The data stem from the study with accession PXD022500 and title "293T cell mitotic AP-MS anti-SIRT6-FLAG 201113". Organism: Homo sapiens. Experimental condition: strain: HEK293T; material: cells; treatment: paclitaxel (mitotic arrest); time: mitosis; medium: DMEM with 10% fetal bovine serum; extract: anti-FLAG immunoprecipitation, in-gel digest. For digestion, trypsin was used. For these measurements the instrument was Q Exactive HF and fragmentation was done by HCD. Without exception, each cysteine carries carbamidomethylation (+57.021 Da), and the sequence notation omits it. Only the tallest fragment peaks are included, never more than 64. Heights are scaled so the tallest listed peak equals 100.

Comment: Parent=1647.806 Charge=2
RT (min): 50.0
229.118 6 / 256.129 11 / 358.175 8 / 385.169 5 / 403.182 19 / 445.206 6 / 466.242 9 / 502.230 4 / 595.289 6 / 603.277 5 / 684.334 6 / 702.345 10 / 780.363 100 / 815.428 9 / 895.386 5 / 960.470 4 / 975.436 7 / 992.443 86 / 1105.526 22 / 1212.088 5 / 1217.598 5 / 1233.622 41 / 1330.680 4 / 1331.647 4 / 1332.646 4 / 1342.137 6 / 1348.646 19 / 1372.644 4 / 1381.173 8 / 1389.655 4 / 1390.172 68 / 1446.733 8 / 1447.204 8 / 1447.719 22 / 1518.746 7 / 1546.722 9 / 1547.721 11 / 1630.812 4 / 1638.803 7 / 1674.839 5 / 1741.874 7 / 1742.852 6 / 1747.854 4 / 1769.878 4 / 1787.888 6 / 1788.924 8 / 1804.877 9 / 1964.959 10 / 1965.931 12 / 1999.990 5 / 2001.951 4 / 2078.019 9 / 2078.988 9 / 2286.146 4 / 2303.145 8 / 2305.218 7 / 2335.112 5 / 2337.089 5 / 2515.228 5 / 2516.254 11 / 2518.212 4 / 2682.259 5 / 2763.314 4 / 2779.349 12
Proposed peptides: {"SSVELPPYSGTVLCGTQAVDKLPDGQEYQR": "99%"}
PTMs: only the fixed ones
Theoretical neutral mass: 3293.5874 Da
Intensity explained: 78%
Backbone bonds with an ion: 18 of 29
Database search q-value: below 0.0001
From protein: Ubiquitin carboxyl-terminal hydrolase 10 (USP10, Q14694)
Taxon: Homo sapiens
Precursor neutral mass: 3293.597 Da
Residues whose order the peaks leave open: S1-E4, P7-S9, G10-V12, T16-Q17, G25-Q26, Y28-R30
Assigned peaks:
y(6)	780.363
y(8)	992.443
y(25)++	1390.172
y(10)	1233.622
y(9)	1105.526
y(12)	1447.719
y(11)	1348.646
b(4)	403.182
y(25)	2779.349
b(15)	1547.721
b(3)-H2O	256.129
y(3)	466.242
y(18)	2078.019
y(16)	1804.877
int PPY	358.175
b(22)	2303.145
y(25)-H2O++	1381.173
y(26)++	1446.733
y(13)	1518.746
p-H2O++	1638.803
y(8)-NH3	975.436
int PPYS	445.206
int VE	229.118
y(16)-NH3	1787.888
b(26)-NH3++	1342.137
y(4)	595.289
int PPYSGT	603.277
y(24)	2682.259
y(21)	2335.112
b(24)	2515.228
y(7)	895.386
b(12)	1217.598
b(4)-H2O	385.169
y(15)	1747.854
y(24)-H2O++	1332.646
b(9)	960.470
b(13)	1330.680
int PPYSG	502.230
b(22)-NH3	2286.146
y(11)-NH3	1331.647